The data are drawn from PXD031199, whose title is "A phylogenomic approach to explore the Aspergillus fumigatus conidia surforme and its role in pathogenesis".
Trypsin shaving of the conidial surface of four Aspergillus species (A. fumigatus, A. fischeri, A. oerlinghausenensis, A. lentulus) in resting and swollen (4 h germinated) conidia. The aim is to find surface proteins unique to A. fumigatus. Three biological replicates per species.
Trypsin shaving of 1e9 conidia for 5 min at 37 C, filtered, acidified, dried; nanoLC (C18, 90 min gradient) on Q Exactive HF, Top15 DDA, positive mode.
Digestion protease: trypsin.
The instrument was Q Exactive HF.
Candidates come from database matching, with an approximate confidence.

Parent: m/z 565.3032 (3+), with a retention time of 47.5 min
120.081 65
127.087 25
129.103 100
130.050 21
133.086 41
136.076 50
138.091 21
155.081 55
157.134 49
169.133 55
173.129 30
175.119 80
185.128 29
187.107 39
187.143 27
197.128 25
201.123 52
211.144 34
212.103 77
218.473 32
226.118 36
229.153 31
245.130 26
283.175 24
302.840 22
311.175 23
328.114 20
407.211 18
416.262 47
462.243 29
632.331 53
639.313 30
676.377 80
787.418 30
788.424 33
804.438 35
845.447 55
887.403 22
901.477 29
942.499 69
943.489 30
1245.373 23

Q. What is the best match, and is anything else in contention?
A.
  ALNEPNIPGGVSEAGLR, 99%

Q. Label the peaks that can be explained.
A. y1 (175.119); internal-PGG (212.103); y10 (942.499); y9 (845.447); y6 (632.331); a2 (157.134); y4 (416.262); y8 (788.424); b6 (639.313); b2 (185.128)

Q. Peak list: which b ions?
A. b2 and b6.